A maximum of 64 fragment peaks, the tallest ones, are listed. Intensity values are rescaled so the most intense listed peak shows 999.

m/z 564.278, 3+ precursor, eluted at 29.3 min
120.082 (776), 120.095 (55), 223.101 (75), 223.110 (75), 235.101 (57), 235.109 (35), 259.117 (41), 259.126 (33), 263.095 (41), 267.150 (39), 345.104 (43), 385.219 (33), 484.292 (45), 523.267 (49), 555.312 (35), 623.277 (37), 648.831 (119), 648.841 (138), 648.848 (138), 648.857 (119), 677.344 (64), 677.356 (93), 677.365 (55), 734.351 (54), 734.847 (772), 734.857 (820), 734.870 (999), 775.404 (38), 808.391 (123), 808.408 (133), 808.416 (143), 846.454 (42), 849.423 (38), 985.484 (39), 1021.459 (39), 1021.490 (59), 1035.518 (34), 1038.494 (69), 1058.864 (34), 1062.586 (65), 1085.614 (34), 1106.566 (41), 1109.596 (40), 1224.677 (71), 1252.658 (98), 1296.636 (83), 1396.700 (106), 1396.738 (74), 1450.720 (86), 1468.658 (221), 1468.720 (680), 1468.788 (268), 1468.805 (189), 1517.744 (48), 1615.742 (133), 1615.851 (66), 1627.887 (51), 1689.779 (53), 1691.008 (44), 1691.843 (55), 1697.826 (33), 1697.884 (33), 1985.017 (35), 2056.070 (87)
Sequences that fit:
1. GDFFRATSRLTTDFG, probability 0.98
Elemental formula: C75H111N21O24 | Backbone bonds with an ion: 7 of 14 | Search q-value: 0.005 | Protein: Transferrin receptor protein 1 (TFRC, P02786) | Residues: 647-661 | Organism: Homo sapiens | Neutral mass: 1689.812 Da | Residues whose order the peaks leave open: G1-F4, A6-R9, L10-T11
Fragment ions: 120.082 = imm(F) | 223.110 = y2 | 623.277 = b5 | 677.344 = b12(2+) | 734.857 = b13(2+) | 808.391 = b14(2+) | 1021.490 = b9-NH3 | 1038.494 = b9 | 1224.677 = y11 | 1252.658 = b11 | 1450.720 = b13-H2O | 1468.720 = b13 | 1615.742 = b14

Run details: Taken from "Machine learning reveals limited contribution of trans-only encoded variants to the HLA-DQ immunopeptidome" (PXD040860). The analysed material came from Homo sapiens. HLA-DQ-bound peptides were purified with an HLA-DQ-specific antibody from 16 HLA-homozygous B lymphoblastoid cell lines covering 14 frequent HLA-DQ molecules. The data were used to train and evaluate a peptide presentation predictor and to test whether trans-only HLA-DQ alpha/beta variants contribute to the HLA-DQ immunopeptidome. Each cell line's eluate was fractionated by reversed-phase HPLC, and each fraction was run separately. Sample details: run type: fraction series; strain: IHW09043; material: HLA-homozygous B lymphoblastoid cells; medium: RPMI with 15% fetal bovine serum and sodium pyruvate; extract: HLA-DQ-bound peptides (SPVL3 antibody affinity eluate); fraction: RP-HPLC fraction 23. Data were acquired on peptides that had not been treated with a protease. MS/MS acquired on TripleTOF 5600.